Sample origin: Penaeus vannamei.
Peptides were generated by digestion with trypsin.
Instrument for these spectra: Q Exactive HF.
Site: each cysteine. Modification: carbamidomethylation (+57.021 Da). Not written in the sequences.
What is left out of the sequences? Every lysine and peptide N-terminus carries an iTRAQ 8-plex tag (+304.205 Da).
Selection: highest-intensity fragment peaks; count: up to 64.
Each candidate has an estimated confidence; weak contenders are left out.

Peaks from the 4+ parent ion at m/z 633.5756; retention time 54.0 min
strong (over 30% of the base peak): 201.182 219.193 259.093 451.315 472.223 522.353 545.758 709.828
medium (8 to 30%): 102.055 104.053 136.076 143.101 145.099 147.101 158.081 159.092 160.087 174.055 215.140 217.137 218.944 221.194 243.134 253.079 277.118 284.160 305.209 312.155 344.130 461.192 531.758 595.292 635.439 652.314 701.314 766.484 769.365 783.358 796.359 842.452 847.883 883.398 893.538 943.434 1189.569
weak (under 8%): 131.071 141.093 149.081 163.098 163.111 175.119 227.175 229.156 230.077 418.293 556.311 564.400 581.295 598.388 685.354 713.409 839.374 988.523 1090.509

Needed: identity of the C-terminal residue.
K (lysine).

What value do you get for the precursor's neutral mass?
First m/z − 1.00728, then × 4: 2530.273 Da.

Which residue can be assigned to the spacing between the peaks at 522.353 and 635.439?
The observed gap, 113.086, agrees with the residue mass of leucine or isoleucine (L/I), 113.084.

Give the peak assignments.
- imm. E, 102.055
- imm. M, 104.053
- internal ND, 230.077
- internal EE, 259.093
- internal EF, 277.118
- y1+, 451.315
- b5++, 472.223
- y2+, 522.353
- b6++, 545.758
- b2+, 556.311
- b7++, 595.292
- y3+, 635.439
- b8++, 652.314
- b3+, 685.354
- b9-NH3++, 701.314
- b9++, 709.828
- y4+, 766.484
- b10++, 783.358
- b11-NH3++, 839.374
- b11++, 847.883
- b12++, 883.398
- b5+, 943.434
- b6+, 1090.509
- b7+, 1189.569

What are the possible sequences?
{"NHEEEFVNDFEAMLAK": "99%"}

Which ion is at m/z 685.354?
m/z 685.354, ion b3+, the first 3 residues (NHE), charge 1+.

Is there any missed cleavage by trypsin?
No missed sites.

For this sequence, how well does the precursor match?
Expected m/z 633.5729; deviation +4.3 ppm.